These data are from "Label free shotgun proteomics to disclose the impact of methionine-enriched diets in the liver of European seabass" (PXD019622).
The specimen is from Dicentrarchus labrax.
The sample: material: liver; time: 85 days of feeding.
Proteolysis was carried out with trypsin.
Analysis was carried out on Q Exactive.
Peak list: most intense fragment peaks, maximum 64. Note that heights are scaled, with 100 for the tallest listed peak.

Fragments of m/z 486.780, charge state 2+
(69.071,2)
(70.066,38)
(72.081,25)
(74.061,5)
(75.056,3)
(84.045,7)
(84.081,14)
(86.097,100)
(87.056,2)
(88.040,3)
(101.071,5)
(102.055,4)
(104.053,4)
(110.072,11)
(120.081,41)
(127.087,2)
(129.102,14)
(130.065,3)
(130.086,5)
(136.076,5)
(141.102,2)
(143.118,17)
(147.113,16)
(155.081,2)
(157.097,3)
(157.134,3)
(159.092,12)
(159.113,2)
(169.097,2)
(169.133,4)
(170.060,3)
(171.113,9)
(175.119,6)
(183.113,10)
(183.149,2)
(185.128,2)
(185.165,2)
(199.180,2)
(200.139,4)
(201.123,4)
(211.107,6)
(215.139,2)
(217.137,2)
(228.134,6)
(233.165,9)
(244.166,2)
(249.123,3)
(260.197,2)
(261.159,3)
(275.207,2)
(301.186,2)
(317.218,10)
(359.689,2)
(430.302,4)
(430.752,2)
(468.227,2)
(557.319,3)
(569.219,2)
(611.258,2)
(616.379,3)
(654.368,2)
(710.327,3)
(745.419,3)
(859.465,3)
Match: LNEWLGIK
Confidence: 75%
Other contenders: LNEWLGLK (10%); INEWLGIK (10%)
I/L variants: identical fragment masses.
Measured neutral mass: 971.545 Da
Labelled peaks for the first candidate: 147.113 y1 | 260.197 y2 | 317.218 y3 | 430.302 y4 | 616.379 y5 | 745.419 y6 | 859.465 y7 | 228.134 b2 | 129.102 y1-H2O | 130.086 y1-NH3 | 211.107 b2-NH3 | 200.139 a2 | 84.045 E-H2O immonium | 84.081 K-NH3 immonium | 86.097 L/I immonium | 87.056 N immonium | 102.055 E immonium | 159.092 W immonium